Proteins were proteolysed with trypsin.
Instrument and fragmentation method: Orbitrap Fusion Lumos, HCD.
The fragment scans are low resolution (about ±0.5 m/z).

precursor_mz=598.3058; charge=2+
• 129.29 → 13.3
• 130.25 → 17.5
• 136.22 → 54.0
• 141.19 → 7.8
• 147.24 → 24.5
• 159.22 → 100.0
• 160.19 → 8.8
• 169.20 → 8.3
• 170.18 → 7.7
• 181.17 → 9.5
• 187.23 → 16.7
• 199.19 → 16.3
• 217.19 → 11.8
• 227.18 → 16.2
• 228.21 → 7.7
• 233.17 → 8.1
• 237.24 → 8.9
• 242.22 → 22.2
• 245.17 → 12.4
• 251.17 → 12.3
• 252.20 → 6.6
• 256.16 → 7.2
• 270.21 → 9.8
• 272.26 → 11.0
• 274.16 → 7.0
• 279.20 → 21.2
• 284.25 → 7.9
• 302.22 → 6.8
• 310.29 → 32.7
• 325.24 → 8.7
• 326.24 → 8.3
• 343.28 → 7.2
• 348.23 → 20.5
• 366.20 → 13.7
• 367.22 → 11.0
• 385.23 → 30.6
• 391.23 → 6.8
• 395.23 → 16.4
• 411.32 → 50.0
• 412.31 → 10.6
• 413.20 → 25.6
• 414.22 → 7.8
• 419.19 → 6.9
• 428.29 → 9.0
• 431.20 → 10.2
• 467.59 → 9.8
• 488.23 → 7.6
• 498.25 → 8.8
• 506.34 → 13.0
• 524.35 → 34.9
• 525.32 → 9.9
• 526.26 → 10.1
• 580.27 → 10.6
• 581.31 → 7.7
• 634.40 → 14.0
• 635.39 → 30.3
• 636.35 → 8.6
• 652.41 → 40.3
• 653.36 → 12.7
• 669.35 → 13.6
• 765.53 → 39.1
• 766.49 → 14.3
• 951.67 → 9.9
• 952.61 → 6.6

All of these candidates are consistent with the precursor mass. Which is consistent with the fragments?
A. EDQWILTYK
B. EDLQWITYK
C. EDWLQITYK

Candidate C: EDWLQITYK. Matched b and y ion counts: 7 for A, 6 for B and 10 for C.

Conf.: confident
Ion assignments: {"imm. W": 159.22, "imm. Y": 136.22, "y3+": 411.32, "y5+": 652.41, "y6+": 765.53, "y4+": 524.35, "y2+": 310.29, "y5-NH3+": 635.39, "b3-H2O+": 413.20, "y1+": 147.24, "b2-H2O+": 227.18, "y6+ M+1": 766.49, "y5-H2O+": 634.40, "y4-H2O+": 506.34, "y5+ M+1": 653.36, "b2+": 245.17, "a2+": 217.19, "y3+ M+1": 412.31, "b3+": 431.20, "b4-H2O+": 526.26, "y4+ M+1": 525.32, "y7+": 951.67, "y5-NH3+ M+1": 636.35, "y7+ M+1": 952.61}